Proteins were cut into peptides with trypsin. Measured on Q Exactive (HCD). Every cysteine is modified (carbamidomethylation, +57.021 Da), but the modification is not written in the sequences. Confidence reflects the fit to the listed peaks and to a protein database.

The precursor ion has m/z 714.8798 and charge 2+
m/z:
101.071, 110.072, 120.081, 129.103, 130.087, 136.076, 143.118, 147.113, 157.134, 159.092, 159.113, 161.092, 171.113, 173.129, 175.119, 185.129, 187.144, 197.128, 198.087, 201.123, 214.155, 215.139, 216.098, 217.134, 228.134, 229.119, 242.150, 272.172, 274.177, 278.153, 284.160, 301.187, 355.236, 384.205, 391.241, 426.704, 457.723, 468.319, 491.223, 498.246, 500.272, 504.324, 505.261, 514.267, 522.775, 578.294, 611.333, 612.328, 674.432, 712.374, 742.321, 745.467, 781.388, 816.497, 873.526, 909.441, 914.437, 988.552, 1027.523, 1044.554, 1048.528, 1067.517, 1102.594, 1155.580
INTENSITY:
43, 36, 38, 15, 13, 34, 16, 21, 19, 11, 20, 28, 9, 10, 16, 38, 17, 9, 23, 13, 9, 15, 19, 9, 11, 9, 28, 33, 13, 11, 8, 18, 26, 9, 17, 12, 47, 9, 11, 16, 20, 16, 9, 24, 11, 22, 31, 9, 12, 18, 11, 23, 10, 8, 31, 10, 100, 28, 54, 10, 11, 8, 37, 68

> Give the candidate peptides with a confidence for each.
FVHNITSDLQLAA
P(correct): 99%

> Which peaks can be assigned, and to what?
161.092 y2
274.177 y3
384.205 b3
498.246 b4
611.333 b5
712.374 b6
914.437 b8
457.723 b8 2+
1027.523 b9
514.267 b9 2+
1155.580 b10
578.294 b10 2+
505.261 b9-H2O 2+
355.236 internal-LQL
101.071 Imm-Q
110.072 Imm-H
120.081 Imm-F